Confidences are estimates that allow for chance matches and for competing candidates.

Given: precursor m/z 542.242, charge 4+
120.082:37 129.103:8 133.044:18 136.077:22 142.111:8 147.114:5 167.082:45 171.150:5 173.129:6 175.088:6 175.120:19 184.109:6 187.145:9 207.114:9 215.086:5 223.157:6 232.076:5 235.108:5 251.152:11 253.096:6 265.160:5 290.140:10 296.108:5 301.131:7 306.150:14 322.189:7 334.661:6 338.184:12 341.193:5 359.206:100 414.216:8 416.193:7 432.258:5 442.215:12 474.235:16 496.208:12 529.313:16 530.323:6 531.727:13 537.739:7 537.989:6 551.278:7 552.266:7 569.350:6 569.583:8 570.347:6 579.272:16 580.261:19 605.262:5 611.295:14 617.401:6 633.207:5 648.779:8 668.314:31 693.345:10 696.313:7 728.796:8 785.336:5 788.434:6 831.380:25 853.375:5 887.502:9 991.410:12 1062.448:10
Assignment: QMSLHLC(+57.02)SFAC(+57.02)YGHDPSR
Est. probability: 99%
Not ruled out: -
Chemical formula: C91H136N28O28S3
Matched intensity: 71%
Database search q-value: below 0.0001
Precursor neutral mass: 2164.939 Da
Ion assignments: imm. F (120.082), imm. C(cam) (133.044), imm. Y (136.077), y1 (175.120), int SF-CO (207.114), int LH-CO (223.157), int AC(+57.02) (232.076), int SF (235.108), int LH (251.152), int HD (253.096), b5-H2O²⁺ (290.140), y5²⁺ (306.150), y6²⁺ (334.661), int SLH (338.184), y3-H2O (341.193), y3 (359.206), y7²⁺ (416.193), b4-H2O (442.215), y4 (474.235), y8²⁺ (496.208), y9²⁺ (531.727), parent-H2O⁴⁺ (537.739), parent-NH3⁴⁺ (537.989), y14³⁺ (569.583), b5-H2O (579.272), b5-NH3 (580.261), y10²⁺ (605.262), y5 (611.295), y11²⁺ (648.779), y6 (668.314), b6-NH3 (693.345), y12²⁺ (728.796), y13²⁺ (785.336), y7 (831.380), b7-NH3 (853.375), y8 (991.410), y9 (1062.448)

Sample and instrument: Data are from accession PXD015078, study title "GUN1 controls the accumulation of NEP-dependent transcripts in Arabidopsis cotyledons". The sample analysed here came from Arabidopsis thaliana. Conditions of this sample: strain: Col-0; genotype: wild type; material: seedlings (cotyledons); treatment: lincomycin; time: 6 days after sowing; extract: soluble protein fraction. The sample was digested using trypsin. The experiment used Q Exactive as its mass spectrometer.